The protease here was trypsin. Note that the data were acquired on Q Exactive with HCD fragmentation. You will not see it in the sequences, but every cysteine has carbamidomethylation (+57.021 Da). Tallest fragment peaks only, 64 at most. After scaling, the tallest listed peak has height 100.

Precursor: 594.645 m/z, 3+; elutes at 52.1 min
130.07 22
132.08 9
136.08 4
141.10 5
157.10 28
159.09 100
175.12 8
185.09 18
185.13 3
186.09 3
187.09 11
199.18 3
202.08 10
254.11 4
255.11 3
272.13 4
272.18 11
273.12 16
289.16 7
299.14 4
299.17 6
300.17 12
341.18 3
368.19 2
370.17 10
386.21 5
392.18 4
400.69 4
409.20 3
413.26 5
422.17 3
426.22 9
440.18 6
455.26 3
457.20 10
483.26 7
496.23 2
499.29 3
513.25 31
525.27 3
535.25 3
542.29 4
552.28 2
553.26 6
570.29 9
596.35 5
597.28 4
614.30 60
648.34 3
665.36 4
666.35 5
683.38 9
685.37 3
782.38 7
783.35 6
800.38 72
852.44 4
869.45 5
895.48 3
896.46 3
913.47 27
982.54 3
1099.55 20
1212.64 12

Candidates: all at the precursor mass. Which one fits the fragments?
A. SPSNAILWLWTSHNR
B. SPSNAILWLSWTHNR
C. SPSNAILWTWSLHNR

A

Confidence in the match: secure
Ion assignments: a(2) (157.10), immonium W (159.09), y(1) (175.12), b(2) (185.09), internal AI (185.13), internal NA (186.09), internal SN (202.08), b(3)-18 (254.11), internal SNA-18 (255.11), b(3) (272.13), internal LW-28 (272.18), internal SNA (273.12), y(2) (289.16), internal PSN (299.14), internal NAI (299.17), internal LW (300.17), internal PSNA (370.17), internal SNAI (386.21), y(6)-17^2+ (392.18), y(6)^2+ (400.69), y(3)-17 (409.20), internal ILW (413.26), y(3) (426.22), b(5)-17 (440.18), b(5) (457.20), internal PSNAI (483.26), y(4)-17 (496.23), y(4) (513.25), a(6) (542.29), b(6)-18 (552.28), b(6)-17 (553.26), b(6) (570.29), y(5)-17 (597.28), y(5) (614.30), b(7)-18 (665.36), b(7)-17 (666.35), b(7) (683.38), y(6)-18 (782.38), y(6)-17 (783.35), y(6) (800.38), b(8)-17 (852.44), b(8) (869.45), y(7) (913.47), b(9) (982.54), y(8) (1099.55), y(9) (1212.64)